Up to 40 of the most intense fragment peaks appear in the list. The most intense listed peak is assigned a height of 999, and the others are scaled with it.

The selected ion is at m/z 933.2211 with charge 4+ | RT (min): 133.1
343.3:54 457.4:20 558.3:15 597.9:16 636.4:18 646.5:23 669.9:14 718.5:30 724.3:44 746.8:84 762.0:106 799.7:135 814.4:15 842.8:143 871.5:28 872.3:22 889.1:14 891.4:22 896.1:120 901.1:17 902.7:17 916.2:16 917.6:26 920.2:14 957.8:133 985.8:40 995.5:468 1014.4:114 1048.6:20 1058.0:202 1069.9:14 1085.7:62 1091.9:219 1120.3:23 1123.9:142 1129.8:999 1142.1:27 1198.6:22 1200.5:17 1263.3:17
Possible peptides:
1. (tmt)-K(tmt)SEDEEDAAK(tmt)DTYIIEC(cam)QGIGMTNPNL as its M+1 isotope: strong
Mods: a TMT 6/10/11-plex tag on the N-terminus, a TMT 6/10/11-plex tag on K1, a TMT 6/10/11-plex tag on K10 and carbamidomethylation on C17
Calculated mass: 3727.8529 Da
Cleavages seen: 10 of 26
Protein's organism: Homo sapiens
Observed mass: 3728.855 Da (M+1 peak)
Peak annotations:
* 343.3 = y3
* 762.0 = b14^3
* 799.7 = b15^3
* 842.8 = b16^3
* 896.1 = b10^2 or b17^3
* 957.8 = b19^3
* 995.5 = b20^3
* 1014.4 = b21^3
* 1058.0 = b22^3
* 1085.7 = b13^2
* 1091.9 = b23^3
* 1129.8 = b24^3
* 1142.1 = b14^2
* 1198.6 = b15^2

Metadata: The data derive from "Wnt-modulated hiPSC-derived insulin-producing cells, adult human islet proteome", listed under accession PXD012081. Species sampled: Homo sapiens. Conditions of this sample: run type: fraction series; material: hiPSC-derived pancreatic endocrine cells and adult pancreatic islets (mixed in TMT pool); extract: basic pH reversed-phase peptide fraction. Protease for the digest: trypsin. Instrument: Orbitrap Fusion (fragmentation by CID). Fragment tolerance: 0.5 m/z.